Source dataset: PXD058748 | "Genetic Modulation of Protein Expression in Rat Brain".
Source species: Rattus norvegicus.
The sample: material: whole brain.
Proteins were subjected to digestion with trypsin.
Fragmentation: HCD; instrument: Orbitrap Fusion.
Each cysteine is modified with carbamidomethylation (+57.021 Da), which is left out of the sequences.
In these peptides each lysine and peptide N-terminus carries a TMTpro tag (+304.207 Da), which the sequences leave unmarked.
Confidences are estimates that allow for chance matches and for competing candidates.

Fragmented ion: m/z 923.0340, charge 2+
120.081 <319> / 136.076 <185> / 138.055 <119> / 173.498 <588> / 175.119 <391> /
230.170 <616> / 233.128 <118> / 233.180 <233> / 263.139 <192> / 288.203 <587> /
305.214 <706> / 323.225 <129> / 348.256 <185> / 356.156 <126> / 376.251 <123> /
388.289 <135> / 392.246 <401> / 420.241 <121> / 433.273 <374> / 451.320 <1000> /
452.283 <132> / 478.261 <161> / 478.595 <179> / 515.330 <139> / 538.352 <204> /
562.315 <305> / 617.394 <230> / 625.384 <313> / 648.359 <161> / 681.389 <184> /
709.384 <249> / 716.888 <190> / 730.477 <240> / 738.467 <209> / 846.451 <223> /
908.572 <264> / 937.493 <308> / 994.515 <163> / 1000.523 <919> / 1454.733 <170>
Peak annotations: 451.32 [y1], 305.21 [cleaved tag], 433.27 [b1], 120.08 [F immonium], 625.38 [y3], 937.49 [b5], 562.32 [b2], 908.57 [y6], 709.38 [b3], 738.47 [y4], 538.35 [y2], 681.39 [a3], 994.52 [b6]
Top hit: QEFIDGILSSK - 0.99
Mods: only the fixed ones
Theoretical neutral mass: 1844.0541 Da
Error: -0.3 ppm
Explained intensity: 40%
Bonds covered: 9 of 10
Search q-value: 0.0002
Observed mass: 1844.053 Da
Order taken from the database: I4-D5